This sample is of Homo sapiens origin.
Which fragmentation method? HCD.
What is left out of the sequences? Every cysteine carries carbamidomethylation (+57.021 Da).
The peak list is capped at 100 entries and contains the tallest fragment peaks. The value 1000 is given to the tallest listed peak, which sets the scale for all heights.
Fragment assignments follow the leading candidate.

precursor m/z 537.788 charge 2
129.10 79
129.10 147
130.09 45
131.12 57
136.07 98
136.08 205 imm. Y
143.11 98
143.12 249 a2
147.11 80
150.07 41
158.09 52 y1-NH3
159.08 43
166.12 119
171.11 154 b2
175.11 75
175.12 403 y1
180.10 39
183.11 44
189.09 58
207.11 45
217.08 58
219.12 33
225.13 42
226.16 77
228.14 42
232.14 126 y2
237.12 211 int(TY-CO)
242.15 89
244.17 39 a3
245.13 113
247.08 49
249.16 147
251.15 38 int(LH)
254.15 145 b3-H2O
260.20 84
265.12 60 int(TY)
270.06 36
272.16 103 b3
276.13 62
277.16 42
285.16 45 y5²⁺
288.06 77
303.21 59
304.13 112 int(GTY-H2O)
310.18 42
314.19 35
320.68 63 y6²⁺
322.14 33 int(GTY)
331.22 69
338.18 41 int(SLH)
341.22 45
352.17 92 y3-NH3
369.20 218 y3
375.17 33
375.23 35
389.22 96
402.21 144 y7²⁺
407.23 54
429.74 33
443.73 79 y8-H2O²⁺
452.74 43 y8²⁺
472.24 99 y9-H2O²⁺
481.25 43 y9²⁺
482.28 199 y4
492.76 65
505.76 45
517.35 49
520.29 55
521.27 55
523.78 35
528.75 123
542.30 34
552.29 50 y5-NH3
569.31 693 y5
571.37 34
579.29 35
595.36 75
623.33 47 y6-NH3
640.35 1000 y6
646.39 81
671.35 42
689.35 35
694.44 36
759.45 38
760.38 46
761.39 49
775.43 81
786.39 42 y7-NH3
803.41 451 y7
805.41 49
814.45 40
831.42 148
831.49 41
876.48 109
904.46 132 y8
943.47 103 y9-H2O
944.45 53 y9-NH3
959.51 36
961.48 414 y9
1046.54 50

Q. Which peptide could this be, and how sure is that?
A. LGTYASLHGR (confident)

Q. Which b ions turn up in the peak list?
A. b2 and b3.

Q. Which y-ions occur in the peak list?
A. y1, y2, y3, y4, y5, y6, y7, y8 and y9.

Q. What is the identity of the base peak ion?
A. The signal at m/z 640.35 corresponds to y6, namely the last 6 residues (ASLHGR), charge 1+.

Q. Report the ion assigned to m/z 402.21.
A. The ion observed at m/z 402.21 is y7²⁺. It represents the last 7 residues (YASLHGR), charge 2+.